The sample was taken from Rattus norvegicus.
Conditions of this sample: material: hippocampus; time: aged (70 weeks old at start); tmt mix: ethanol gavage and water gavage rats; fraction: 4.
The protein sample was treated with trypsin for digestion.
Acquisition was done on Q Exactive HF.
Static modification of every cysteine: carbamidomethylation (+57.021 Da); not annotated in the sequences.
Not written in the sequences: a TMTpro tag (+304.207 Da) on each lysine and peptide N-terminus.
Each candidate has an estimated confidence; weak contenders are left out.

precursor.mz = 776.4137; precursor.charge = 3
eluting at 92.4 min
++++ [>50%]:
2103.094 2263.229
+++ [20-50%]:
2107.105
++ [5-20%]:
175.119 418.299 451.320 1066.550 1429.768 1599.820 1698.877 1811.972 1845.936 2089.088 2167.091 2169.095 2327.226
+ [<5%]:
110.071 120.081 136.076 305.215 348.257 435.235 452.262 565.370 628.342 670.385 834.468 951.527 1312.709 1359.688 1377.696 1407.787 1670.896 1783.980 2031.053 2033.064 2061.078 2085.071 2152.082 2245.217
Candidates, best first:
* IFPGDTILETGEVIPPM[+15.9949]R with a sodium ion in place of a proton (+21.982 Da) (unlocalised) (35%)
* other (65%)
Fragment ions:
y1	175.119
b1	418.299
b2	565.370
b5	834.468
b9	1312.709
b12	1599.820
b13	1698.877
b14	1811.972
y4-CH4SO	452.262
y9-CH4SO	951.527
y13-CH4SO	1429.768
y17-CH4SO	1845.936
a13	1670.896
a14	1783.980
prec	2327.226
immonium F	120.081
whole tag	305.215